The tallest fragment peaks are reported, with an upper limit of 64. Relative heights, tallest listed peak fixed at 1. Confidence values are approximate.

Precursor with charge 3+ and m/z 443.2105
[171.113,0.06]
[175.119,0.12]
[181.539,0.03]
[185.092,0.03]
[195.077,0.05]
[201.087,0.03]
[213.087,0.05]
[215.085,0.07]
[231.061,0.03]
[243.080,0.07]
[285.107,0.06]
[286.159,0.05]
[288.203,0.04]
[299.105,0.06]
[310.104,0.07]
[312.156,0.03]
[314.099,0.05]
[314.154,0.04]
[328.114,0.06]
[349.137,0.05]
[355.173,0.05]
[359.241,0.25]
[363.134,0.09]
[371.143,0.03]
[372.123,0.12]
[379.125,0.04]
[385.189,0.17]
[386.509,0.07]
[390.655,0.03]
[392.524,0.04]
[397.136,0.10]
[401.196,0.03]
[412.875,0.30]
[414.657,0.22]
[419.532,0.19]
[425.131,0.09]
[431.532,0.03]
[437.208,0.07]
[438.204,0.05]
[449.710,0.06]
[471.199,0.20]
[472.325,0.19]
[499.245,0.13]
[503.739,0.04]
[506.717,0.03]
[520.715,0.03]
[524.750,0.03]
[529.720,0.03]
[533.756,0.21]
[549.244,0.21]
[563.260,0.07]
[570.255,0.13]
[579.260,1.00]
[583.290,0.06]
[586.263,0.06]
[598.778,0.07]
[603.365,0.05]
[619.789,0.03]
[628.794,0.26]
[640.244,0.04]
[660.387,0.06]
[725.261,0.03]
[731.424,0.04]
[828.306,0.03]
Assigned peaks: 175.119 (y1 +R) | 288.203 (y2 +L) | 359.241 (y3 +A) | 472.325 (y4 +I) | 603.365 (y5 +M) | 660.387 (y6 +G) | 731.424 (y7 +A) | 449.710 (y8++ +E(ca)) | 499.245 (y9++ +V) | 579.260 (y10++ +C(cam)) | 386.509 (y10+++) | 628.794 (y11++ +V) | 419.532 (y11+++) | 171.113 (b2 +AV) | 725.261 (b7) | 570.255 (y10-H2O++) | 619.789 (y11-H2O++) | 437.208 (prec-H2O+++)
Interpretation: AVC(cam)VEAGMIALR plus a calcium ion in place of two protons (+37.947 Da), site not determined (prob. 90%)
From protein: 26S proteasome regulatory subunit 6A (PSMC3, P17980) | Measured neutral mass: 1326.610 Da

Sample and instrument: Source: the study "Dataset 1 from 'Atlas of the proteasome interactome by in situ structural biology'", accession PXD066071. The specimen is from Homo sapiens. The sample: treatment: in situ SDA crosslinking with UV; fraction: SEC fraction 9. Proteolysis was carried out with trypsin. MS/MS acquired on Orbitrap Eclipse.